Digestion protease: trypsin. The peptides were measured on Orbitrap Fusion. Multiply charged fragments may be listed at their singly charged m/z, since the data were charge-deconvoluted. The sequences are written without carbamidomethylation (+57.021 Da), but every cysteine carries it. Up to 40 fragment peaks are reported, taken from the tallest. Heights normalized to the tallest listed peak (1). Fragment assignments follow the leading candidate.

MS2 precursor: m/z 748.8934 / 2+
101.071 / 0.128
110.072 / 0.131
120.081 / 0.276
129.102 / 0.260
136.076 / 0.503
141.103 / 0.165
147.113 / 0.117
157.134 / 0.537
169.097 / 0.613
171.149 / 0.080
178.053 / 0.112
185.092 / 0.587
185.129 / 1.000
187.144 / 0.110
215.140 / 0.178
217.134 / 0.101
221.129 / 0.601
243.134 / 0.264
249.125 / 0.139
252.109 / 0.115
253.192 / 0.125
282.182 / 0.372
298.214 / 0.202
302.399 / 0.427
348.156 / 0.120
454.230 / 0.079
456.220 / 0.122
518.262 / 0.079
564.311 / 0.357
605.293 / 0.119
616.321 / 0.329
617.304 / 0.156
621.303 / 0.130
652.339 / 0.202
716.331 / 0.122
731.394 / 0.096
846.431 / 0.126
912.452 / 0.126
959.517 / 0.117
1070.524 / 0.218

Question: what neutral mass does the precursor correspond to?
It comes to 1495.772 Da, via (m/z − 1.00728) × 2.

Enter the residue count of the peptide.
Length: 13 residues.

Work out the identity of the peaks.
147.113 [y(1)], 652.339 [y(5)], 912.452 [y(7)], 1070.524 [y(9)], 185.129 [b(2)], 298.214 [b(3)], 129.102 [y(1)-H2O], 157.134 [a(2)], 456.220 [int. PPFN], 120.081 [immonium F], 136.076 [immonium Y]

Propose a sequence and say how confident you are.
IALEGTYPPFNFK
Assignment confidence: high, 99%

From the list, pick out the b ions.
b2 and b3.

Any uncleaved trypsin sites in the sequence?
None were missed.

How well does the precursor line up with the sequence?
Computed m/z 748.8928, giving +0.8 ppm error.